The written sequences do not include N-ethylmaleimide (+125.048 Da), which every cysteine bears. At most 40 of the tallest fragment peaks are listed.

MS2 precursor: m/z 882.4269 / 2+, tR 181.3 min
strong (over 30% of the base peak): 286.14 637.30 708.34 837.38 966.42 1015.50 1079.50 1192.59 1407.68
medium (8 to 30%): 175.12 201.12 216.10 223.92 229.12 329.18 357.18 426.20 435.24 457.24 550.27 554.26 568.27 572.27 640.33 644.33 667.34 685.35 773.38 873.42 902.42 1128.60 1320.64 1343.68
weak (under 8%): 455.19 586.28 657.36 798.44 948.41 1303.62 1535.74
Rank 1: VEGASQLLEEASDM(ox)LR
How sure: confident
Formula: C72H122N20O29S | Monoisotopic mass: 1762.8407 Da | Mass error: -0.8 ppm | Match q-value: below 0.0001 | From protein: Vinculin (Vinc, O46037) | Protein positions: 80-95 | Residues whose order the peaks leave open: V1-E2, M14-L15
Annotated peaks:
175.12 → y1
435.24 → y3
550.27 → y4
637.30 → y5
708.34 → y6
837.38 → y7
966.42 → y8
1079.50 → y9
1192.59 → y10
1320.64 → y11
1407.68 → y12
1535.74 → y14
229.12 → b2
286.14 → b3
357.18 → b4
572.27 → b6
685.35 → b7
798.44 → b8
644.33 → y6-CH4SO
773.38 → y7-CH4SO
902.42 → y8-CH4SO
948.41 → y8-H2O
1015.50 → y9-CH4SO
1128.60 → y10-CH4SO
1303.62 → y11-NH3
1343.68 → y12-CH4SO
426.20 → b5-H2O
554.26 → b6-H2O
667.34 → b7-H2O
201.12 → a2
329.18 → a4
657.36 → a7
873.42 → precursor-H2O²⁺
216.10 → int SQ

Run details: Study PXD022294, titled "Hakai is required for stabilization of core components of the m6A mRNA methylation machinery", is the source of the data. Species of origin: Drosophila melanogaster. The sample: strain: S2R+; material: cells; genotype: control knockdown (lacZ dsRNA). The protein sample was treated with trypsin for digestion. Acquisition: HCD on Q Exactive Plus.